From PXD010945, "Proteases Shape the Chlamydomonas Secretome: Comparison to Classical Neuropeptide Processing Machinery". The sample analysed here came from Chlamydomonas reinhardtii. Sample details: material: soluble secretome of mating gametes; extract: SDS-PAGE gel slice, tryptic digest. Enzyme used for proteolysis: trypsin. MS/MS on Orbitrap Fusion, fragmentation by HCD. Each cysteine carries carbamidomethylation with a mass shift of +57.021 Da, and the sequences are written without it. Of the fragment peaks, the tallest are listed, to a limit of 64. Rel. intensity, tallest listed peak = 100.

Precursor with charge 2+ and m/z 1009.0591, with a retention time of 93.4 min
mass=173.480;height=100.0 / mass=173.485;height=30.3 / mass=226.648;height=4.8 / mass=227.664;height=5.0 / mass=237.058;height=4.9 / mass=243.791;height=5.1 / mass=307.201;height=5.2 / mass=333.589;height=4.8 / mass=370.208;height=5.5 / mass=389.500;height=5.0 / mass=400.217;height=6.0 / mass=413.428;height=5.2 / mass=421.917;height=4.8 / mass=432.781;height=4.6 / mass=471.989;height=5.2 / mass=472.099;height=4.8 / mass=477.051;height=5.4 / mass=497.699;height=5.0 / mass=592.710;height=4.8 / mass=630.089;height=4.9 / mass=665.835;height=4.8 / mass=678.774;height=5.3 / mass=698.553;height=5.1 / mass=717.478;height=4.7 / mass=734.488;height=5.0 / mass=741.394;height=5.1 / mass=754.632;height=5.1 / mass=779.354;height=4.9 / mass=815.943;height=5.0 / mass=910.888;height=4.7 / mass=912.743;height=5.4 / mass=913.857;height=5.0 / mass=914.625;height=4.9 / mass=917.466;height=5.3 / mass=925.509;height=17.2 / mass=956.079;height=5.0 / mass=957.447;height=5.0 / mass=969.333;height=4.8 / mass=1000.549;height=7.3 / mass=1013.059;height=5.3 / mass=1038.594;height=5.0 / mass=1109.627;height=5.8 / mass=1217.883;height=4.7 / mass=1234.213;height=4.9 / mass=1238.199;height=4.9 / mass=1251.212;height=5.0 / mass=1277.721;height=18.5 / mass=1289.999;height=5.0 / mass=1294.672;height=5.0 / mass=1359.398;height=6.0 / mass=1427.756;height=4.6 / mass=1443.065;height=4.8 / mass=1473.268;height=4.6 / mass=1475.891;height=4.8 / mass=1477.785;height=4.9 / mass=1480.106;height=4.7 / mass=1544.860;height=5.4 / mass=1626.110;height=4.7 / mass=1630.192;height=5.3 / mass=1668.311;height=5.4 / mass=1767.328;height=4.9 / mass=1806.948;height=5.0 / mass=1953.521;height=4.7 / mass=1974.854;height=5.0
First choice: QLAGLGAEPAALPEAPASVVR - 80% or LQAGLGAEPAALPEAPASVVR - 10%
Peak assignments, assuming the first: 370.208 (b4) | 815.943 (y17-NH3++) | 925.509 (y9) | 1000.549 (p-NH3++) | 1038.594 (y10) | 1109.627 (y11) | 1277.721 (y13)